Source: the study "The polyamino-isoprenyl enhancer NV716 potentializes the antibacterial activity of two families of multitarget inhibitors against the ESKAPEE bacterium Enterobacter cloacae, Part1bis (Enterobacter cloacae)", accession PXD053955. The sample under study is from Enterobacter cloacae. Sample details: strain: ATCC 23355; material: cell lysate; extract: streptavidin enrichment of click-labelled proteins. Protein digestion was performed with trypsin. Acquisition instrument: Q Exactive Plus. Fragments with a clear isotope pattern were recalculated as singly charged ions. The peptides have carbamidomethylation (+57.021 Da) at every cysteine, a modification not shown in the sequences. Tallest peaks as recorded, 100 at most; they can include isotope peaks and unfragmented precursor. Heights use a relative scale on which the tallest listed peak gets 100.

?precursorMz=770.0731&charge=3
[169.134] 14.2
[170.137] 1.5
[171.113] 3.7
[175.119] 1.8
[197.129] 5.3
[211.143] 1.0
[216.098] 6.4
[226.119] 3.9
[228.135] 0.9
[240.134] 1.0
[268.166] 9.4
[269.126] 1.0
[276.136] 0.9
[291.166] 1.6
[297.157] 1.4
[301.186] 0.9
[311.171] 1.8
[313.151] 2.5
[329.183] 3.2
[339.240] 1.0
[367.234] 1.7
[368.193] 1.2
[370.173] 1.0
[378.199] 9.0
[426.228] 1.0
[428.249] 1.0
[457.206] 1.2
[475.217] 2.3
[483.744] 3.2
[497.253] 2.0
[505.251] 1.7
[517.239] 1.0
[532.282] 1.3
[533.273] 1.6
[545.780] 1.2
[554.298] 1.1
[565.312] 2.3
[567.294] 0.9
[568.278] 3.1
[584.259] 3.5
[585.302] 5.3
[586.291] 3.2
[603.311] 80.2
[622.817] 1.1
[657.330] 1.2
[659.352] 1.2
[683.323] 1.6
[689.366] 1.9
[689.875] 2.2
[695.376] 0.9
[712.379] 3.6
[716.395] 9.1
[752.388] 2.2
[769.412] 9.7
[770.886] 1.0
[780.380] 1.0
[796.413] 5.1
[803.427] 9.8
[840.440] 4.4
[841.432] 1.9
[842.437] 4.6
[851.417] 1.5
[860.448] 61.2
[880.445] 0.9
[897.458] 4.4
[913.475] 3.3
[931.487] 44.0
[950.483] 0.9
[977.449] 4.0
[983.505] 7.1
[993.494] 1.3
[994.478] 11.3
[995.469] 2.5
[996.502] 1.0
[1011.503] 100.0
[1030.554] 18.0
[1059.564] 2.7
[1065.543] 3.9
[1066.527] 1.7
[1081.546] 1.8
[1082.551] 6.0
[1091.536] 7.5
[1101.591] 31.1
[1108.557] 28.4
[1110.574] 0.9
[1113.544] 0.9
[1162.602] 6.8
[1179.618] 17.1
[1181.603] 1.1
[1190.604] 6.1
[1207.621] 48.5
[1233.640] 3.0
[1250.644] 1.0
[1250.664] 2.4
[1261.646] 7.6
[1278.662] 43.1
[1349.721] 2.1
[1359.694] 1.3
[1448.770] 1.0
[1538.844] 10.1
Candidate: SQLVHFQGNPVAVAGSIPQSGSK
Estimated probability: 99%
Calculated mass: 2307.1971 Da
Precursor mass error: +0.1 ppm
Bonds covered: 19 of 22
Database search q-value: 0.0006
Measured neutral mass: 2307.197 Da
Matched peaks: 169.134 -> internal PV-CO | 170.137 -> internal PV-CO+i | 171.113 -> internal VA | 197.129 -> internal PV | 211.143 -> internal IP | 216.098 -> b2 | 226.119 -> internal PQ | 228.135 -> internal VAG | 268.166 -> internal PVA | 269.126 -> internal GNP | 276.136 -> internal FQ | 291.166 -> y3 | 301.186 -> a3 | 311.171 -> b3-H2O | 313.151 -> internal PQS | 329.183 -> b3 | 367.234 -> internal PVAV | 368.193 -> internal GNPV | 370.173 -> internal PQSG | 378.199 -> y4 | 428.249 -> b4 | 457.206 -> internal PQSGS | 497.253 -> b9-H2O(2+) | 545.780 -> b10-H2O(2+) | 565.312 -> b5 | 585.302 -> y6-H2O | 603.311 -> y6 | 689.366 -> b13(2+) | 712.379 -> b6 | 716.395 -> y7 | 803.427 -> y8 | 840.440 -> b7 | 842.437 -> y9-H2O | 860.448 -> y9 | 897.458 -> b8 | 913.475 -> y10-H2O | 931.487 -> y10 | 983.505 -> a9 | 993.494 -> b9-H2O | 994.478 -> b9-NH3 | 1011.503 -> b9 | 1030.554 -> y11 | 1081.546 -> b22(2+) | 1091.536 -> b10-NH3 | 1101.591 -> y12 | 1108.557 -> b10 | 1190.604 -> b11-NH3 | 1207.621 -> b11 | 1250.664 -> a12 | 1261.646 -> b12-NH3 | 1278.662 -> b12 | 1448.770 -> b14